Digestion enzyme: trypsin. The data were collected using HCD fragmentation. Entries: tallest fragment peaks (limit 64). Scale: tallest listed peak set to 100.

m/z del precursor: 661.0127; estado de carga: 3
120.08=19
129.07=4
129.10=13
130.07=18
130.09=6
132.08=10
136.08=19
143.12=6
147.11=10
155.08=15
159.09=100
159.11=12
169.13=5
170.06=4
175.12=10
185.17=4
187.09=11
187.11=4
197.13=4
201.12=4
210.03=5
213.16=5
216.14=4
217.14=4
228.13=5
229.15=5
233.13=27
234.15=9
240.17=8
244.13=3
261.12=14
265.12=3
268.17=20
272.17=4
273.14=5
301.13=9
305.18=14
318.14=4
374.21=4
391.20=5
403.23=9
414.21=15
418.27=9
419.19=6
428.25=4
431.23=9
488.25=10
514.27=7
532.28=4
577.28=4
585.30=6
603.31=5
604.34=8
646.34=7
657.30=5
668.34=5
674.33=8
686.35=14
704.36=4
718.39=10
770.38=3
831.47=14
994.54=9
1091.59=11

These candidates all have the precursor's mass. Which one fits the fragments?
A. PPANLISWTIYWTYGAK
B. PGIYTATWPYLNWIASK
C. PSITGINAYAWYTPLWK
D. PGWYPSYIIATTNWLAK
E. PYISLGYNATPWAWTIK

B, which is PGIYTATWPYLNWIASK. Matching b and y ions: 1 for A, 15 for B, 1 for C, 2 for D and 4 for E.

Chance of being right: 99%
Labelled peaks: 129.10 y(1)-H2O | 130.09 y(1)-NH3 | 136.08 imm Y | 147.11 y(1) | 155.08 b(2) | 159.09 imm W | 201.12 y(4)-NH3++ | 216.14 y(2)-H2O | 228.13 int(LN) | 233.13 int(PY-CO) | 234.15 y(2) | 240.17 a(3) | 261.12 int(PY) | 265.12 int(YT) | 268.17 b(3) | 273.14 int(NW-CO) | 301.13 int(NW) | 305.18 y(3) | 374.21 int(PYL) | 391.20 int(YLN) | 403.23 a(4) | 414.21 int(LNW) | 418.27 y(4) | 431.23 b(4) | 488.25 int(PYLN) | 514.27 b(5)-H2O | 532.28 b(5) | 577.28 int(YLNW) | 585.30 b(6)-H2O | 603.31 b(6) | 604.34 y(5) | 674.33 int(PYLNW) | 686.35 b(7)-H2O | 704.36 b(7) | 718.39 y(6) | 831.47 y(7) | 994.54 y(8) | 1091.59 y(9)